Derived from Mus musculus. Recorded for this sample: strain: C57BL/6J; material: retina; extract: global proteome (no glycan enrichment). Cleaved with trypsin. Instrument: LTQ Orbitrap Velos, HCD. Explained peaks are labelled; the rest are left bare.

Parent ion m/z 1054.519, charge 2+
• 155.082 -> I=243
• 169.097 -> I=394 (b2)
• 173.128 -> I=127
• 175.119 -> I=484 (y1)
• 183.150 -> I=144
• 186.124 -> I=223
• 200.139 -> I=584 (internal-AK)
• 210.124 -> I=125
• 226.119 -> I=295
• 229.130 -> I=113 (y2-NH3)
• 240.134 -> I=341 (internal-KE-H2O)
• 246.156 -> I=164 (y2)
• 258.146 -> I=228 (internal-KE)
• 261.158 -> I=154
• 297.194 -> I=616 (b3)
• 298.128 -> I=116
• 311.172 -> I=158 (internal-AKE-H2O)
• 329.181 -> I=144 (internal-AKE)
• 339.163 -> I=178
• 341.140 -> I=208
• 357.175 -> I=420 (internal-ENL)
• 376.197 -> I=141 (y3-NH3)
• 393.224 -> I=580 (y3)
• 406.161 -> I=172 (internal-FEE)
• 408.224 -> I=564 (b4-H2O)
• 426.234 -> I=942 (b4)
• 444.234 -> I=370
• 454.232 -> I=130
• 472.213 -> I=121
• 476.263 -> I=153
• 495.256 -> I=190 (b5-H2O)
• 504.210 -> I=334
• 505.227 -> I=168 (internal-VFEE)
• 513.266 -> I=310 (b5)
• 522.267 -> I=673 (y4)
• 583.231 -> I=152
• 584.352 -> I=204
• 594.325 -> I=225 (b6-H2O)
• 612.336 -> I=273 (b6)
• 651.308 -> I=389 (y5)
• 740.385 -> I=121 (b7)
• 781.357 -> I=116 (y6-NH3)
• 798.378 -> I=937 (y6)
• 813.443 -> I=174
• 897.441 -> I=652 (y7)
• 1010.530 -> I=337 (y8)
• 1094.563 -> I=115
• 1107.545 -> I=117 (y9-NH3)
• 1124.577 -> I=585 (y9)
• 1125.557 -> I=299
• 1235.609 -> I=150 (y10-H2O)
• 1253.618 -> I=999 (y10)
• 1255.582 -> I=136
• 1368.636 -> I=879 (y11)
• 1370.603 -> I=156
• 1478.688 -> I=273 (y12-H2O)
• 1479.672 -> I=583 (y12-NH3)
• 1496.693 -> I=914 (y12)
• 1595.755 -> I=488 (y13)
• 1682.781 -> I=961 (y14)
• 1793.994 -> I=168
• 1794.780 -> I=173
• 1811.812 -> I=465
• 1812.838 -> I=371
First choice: PAKESVQDENLVFEEFAR
ID confidence: 0.98
Next best: nothing close
Mods: none
Molecular formula: C93H142N24O32
Theoretical neutral mass: 2107.0222 Da
Explained intensity: 75%
Bonds covered: 16 of 17
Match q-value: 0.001
Neutral mass: 2107.023 Da
Order not fixed by the main ion series: P1-A2